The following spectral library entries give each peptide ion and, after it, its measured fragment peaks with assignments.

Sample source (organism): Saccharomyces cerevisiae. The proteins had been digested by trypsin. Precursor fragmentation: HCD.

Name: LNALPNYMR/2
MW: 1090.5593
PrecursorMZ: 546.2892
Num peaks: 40
110.072 17
120.081 6
129.103 100
130.066 7
130.087 7
143.119 10
145.098 6
147.113 13
157.098 21
170.061 8
170.093 10
171.114 8
173.093 4
175.120 9 y1
183.114 6
218.097 7
228.135 25 b2
246.092 5
246.182 8
270.108 5
288.119 5
299.173 18 b3
338.186 6
432.283 5
482.227 5
508.278 8
597.299 5
607.289 6
621.264 5
625.299 8
680.322 47 y5
734.355 4
738.383 11
745.412 42
793.408 5 y6
847.440 5
858.495 8
864.444 12 y7
978.480 5 y8
1082.591 5
Confidence: 99%

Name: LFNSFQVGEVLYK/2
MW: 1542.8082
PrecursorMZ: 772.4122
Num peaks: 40
101.072 13 Q immonium
120.081 82 F immonium
129.103 25 y1-H2O
130.087 31 y1-NH3
131.119 13
136.076 100 Y immonium
147.101 18
147.114 29 y1
171.113 12
181.098 13
187.145 30
197.129 15
215.142 27
233.166 53 a2
240.134 13
242.153 14
261.162 33 b2
284.163 13
292.133 16
310.179 14 y2
409.211 16
423.260 12 y3
522.334 14 y4
524.240 15
651.371 13 y5
671.310 30
708.395 38 y6
784.397 14
807.462 23 y7
855.431 34
912.584 16
918.503 15 y8-NH3
935.532 18 y8
970.456 24
1041.483 45
1082.600 18 y9
1152.531 23
1169.605 21 y10
1283.685 17 y11
1332.627 20
Confidence: 99%

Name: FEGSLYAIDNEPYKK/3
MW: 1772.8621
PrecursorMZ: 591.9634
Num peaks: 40
110.071 5
120.081 54 F immonium
129.103 40 y1-H2O
130.086 5 y1-NH3
136.076 19 Y immonium
147.113 14 y1
157.135 5
175.119 18
221.085 9
239.096 8
240.135 12
249.123 14 a2
258.145 5
267.000 6
281.051 7
285.011 16
288.205 100
299.062 9
304.115 6
332.165 7
355.072 76
387.203 5
389.214 5
415.039 5
527.357 9
528.361 23
535.323 7 y4
574.299 6
575.292 10
584.309 5
626.334 5
736.406 7
778.403 5 y6
893.437 7 y7
927.496 20
1006.518 8 y8
1038.529 5
1056.539 18
1077.558 7 y9
1240.626 6 y10
Confidence: 99%